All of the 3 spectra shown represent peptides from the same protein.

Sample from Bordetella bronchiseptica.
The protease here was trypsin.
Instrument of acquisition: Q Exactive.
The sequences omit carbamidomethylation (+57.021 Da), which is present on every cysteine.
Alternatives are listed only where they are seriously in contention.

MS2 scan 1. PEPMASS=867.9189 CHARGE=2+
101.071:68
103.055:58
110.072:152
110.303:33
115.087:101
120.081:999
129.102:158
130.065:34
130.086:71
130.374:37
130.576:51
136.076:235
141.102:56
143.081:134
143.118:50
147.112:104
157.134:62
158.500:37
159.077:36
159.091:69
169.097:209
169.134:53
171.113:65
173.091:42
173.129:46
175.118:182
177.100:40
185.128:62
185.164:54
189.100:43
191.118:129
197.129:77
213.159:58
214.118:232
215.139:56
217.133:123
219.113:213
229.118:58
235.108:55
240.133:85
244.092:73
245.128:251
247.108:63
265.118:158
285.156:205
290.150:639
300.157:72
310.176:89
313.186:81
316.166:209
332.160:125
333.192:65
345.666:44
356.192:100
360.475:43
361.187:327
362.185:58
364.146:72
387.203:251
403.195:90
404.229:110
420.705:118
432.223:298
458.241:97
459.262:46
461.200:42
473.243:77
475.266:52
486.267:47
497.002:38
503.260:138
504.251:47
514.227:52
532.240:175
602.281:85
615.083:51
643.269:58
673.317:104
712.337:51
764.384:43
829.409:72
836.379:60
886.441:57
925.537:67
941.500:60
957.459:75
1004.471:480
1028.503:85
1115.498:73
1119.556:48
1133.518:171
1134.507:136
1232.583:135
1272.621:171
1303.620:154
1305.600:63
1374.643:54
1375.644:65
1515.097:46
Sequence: AAFAAAVEPAYAEYYK, probability 0.99
Ion assignments:
115.09	a2
120.08	F immonium
129.10	y1-18
130.09	y1-17
136.08	Y immonium
141.10	int PA-28
143.08	b2
143.12	int AV-28
147.11	y1
169.10	int PA
171.11	int AV
191.12	int AF-28
214.12	int AAA
219.11	int AF
229.12	int VE
235.11	int AY
290.15	b3
300.16	int AVE
310.18	y2
313.19	int AAAV
332.16	int PAY
333.19	a4
361.19	b4
403.20	int PAYA
404.23	a5
432.22	b5
461.20	int EPAY
473.24	y3
475.27	a6
503.26	b6
532.24	int PAYAE
602.28	y4
673.32	y5
836.38	y6
1004.47	y8
1115.50	y9-18
1133.52	y9
1232.58	y10
1303.62	y11
1374.64	y12
1375.64	y12 iso1

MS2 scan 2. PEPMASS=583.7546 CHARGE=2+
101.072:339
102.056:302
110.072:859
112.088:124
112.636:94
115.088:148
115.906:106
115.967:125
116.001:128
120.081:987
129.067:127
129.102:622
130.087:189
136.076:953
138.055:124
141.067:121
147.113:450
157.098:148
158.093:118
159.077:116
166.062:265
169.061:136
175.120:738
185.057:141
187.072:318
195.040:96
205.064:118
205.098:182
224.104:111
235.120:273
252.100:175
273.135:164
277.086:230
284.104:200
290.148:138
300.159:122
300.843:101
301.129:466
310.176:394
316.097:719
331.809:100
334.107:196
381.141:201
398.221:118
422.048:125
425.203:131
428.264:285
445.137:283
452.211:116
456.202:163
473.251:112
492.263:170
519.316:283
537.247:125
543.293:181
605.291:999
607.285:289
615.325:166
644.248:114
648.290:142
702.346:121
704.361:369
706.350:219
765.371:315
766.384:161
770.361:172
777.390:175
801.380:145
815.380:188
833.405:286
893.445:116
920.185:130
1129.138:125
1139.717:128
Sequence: EGM[+15.9949]EVSEVDR, probability 0.99
Ion assignments:
102.06	a1
112.09	R-17 immonium
158.09	y1-17
159.08	a2
169.06	b2-18
175.12	y1
187.07	b2
290.15	y2
316.10	b3-18
334.11	b3
445.14	b4-18
605.29	y5
704.36	y6
833.41	y7

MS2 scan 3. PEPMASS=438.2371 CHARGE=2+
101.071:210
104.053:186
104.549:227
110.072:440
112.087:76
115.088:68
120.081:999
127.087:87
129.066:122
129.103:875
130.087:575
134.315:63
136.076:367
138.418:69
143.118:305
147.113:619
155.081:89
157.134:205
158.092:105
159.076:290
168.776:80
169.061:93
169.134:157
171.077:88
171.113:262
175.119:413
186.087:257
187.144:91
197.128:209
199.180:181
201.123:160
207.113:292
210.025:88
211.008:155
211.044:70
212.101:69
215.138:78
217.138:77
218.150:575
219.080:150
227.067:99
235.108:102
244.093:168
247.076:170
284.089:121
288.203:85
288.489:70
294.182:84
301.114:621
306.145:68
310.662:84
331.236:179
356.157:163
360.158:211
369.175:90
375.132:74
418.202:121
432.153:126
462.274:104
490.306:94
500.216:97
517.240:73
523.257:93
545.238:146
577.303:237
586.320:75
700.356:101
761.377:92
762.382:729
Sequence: IGQDMLAK, probability 0.99
Ion assignments:
101.07	Q immonium
104.05	M immonium
129.10	y1-18
130.09	y1-17
143.12	a2
147.11	y1
171.11	b2
201.12	y2-17
218.15	y2
301.11	int GQD
331.24	y3
360.16	int DML
375.13	int QDM
432.15	int GQDM
462.27	y4
517.24	a5
545.24	b5
577.30	y5
762.38	y7

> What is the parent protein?
ABC transporter, substrate-binding protein, family 7 (L490_3275, A0ABR4RHP1).

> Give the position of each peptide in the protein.
IGQDMLAK (27-34), EGMEVSEVDR (188-197), AAFAAAVEPAYAEYYK (198-213).

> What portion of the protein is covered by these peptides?
15%, that is 34 of 227 residues.